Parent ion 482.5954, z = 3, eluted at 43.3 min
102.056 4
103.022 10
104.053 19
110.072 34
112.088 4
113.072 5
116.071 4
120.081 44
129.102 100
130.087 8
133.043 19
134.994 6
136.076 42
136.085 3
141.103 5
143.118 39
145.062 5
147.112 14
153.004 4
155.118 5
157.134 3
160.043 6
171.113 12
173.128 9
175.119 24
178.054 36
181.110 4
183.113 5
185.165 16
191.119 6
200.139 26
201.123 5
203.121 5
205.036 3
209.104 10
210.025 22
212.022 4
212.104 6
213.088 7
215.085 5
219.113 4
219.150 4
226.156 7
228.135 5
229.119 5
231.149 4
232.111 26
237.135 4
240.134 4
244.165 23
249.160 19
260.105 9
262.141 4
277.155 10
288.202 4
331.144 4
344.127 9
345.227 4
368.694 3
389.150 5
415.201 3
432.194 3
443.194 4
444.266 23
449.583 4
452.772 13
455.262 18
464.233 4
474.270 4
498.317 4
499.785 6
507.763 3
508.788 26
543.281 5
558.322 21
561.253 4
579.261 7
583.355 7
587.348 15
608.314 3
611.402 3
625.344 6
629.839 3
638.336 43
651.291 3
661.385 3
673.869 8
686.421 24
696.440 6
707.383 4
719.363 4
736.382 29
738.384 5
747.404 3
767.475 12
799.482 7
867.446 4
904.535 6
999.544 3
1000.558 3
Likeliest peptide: AVC(cam)VEAGMLALRR (90%)
Explained intensity: 24%; Cleavages seen: 5 of 12
Identified fragments:
ion	m/z
y11²⁺	638.336
a2	143.118
y9²⁺	508.788
y1	175.119
y8²⁺	444.266
y10²⁺	558.322
M immonium	104.053
C(cam) immonium	133.043
b2	171.113
int AGM	260.105
y9-H2O²⁺	499.785
int C(cam)VE	389.150
y4-NH3	498.317
b3	331.144
R-NH3 immonium	112.088
E immonium	102.056
y5-NH3	611.402
y9-NH3	999.544
Likely interfering peptide: DGMKFPDMVHALKPNPK/4 at m/z 482.00, with y1 147.112, y2 244.165, b4 432.194, y4 455.262, b5 579.261, y5 583.355, y6 696.440, y7 767.475, y8 904.535

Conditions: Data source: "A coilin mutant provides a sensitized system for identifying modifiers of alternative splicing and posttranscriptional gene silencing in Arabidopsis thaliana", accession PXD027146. The origin of the sample is Arabidopsis thaliana. Conditions of this sample: strain: Col-0; material: seedlings; time: 2 weeks old. The enzyme used for digestion was trypsin. Instrument = Q Exactive; fragmentation = HCD.